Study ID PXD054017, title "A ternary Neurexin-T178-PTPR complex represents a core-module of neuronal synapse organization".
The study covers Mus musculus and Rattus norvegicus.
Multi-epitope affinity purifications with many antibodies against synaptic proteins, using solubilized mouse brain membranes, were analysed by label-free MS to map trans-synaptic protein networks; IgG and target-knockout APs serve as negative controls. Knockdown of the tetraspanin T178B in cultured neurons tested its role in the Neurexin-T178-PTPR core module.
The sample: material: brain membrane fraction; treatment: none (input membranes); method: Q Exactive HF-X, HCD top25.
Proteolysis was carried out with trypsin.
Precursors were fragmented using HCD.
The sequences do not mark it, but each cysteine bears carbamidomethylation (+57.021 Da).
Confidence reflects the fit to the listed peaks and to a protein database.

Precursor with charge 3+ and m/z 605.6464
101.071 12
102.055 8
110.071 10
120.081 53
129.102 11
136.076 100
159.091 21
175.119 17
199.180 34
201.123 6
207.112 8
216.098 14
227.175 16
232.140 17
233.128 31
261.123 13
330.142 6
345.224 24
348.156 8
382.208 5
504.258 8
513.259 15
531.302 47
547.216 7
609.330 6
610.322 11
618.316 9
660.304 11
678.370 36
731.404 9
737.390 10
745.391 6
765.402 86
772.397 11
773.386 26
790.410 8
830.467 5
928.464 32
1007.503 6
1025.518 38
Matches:
* LLNTAGGYPYSFWIGR 99%
Modified residues: none | Monoisotopic mass: 1813.9152 Da | Error: +1.2 ppm | Intensity explained: 85% | Bonds covered: 9 of 15 | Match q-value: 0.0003
Marked peaks: imm. F = 120.081, imm. Y = 136.076, imm. W = 159.091, y1 = 175.119, a2 = 199.180, internal-NT = 216.098, b2 = 227.175, y2 = 232.140, internal-YP-CO = 233.128, internal-YP = 261.123, internal-PYS-H2O = 330.142, y3 = 345.224, internal-PYS = 348.156, y8-H2O²⁺ = 504.258, y8²⁺ = 513.259, y4 = 531.302, b7-H2O = 609.330, b7-NH3 = 610.322, y5 = 678.370, y6 = 765.402, b8-H2O = 772.397, b8-NH3 = 773.386, b8 = 790.410, y7 = 928.464, y8-H2O = 1007.503, y8 = 1025.518